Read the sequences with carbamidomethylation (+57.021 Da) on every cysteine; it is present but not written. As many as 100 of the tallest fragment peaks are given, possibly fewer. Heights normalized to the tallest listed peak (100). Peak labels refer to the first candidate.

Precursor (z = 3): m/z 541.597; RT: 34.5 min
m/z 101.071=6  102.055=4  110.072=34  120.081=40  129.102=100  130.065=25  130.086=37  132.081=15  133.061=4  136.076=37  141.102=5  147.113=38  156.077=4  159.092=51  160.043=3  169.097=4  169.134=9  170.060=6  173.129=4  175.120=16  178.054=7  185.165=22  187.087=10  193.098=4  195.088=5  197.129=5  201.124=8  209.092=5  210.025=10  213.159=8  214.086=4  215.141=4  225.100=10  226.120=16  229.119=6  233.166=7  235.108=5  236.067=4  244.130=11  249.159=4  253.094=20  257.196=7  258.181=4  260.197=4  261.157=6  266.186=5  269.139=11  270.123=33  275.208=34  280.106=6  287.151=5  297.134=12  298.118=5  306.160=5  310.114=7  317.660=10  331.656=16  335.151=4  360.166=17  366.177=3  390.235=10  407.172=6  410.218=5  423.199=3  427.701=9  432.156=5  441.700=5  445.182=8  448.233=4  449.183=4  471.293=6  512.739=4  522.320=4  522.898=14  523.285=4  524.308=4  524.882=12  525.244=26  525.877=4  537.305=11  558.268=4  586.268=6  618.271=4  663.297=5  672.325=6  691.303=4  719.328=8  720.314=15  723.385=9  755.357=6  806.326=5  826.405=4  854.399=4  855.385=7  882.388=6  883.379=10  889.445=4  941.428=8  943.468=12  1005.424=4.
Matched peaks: 147.113 y(1) +K, 275.208 y(2) +K, 390.235 y(3) +D, 537.305 y(4) +F, 723.385 y(5) +W, 943.468 y(7) +GY, 129.102 y(1)-H2O, 130.086 y(1)-NH3, 257.196 y(2)-H2O, 258.181 y(2)-NH3, 297.134 b(2)-H2O, 298.118 b(2)-NH3, 410.218 b(3)-H2O, 525.244 b(4)-H2O, 663.297 b(5)-NH3, 331.656 b(5)-H2O^2+, 719.328 b(6)-H2O, 720.314 b(6)-NH3, 360.166 b(6)-H2O^2+, 882.388 b(7)-H2O, 883.379 b(7)-NH3, 441.700 b(7)-H2O^2+, 101.071 a(1), 287.151 a(2), 195.088 int HG, 201.124 int ID-CO, 225.100 int DH-CO, 229.119 int ID, 244.130 int DK, 253.094 int DH, 310.114 int DHG, 366.177 int IDH, 407.172 int GYW, 423.199 int IDHG, 449.183 int WFD, 110.072 imm H, 120.081 imm F, 136.076 imm Y, 159.092 imm W
Sequence: QWIDHGYWFDKK, 99%
Elemental formula: C79H103N19O19; Cleavages seen: 6 of 11; From protein: Dynein axonemal heavy chain 3 (DNAH3, Q8TD57); Position in protein: 2162-2173; Taxon: Homo sapiens; Observed mass: 1621.769 Da

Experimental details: Sample organism: Homo sapiens. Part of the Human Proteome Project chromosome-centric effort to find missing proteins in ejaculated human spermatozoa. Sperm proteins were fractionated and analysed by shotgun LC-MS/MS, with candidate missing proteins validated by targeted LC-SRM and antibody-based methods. Digestion was done with trypsin. How were the ions fragmented? By HCD.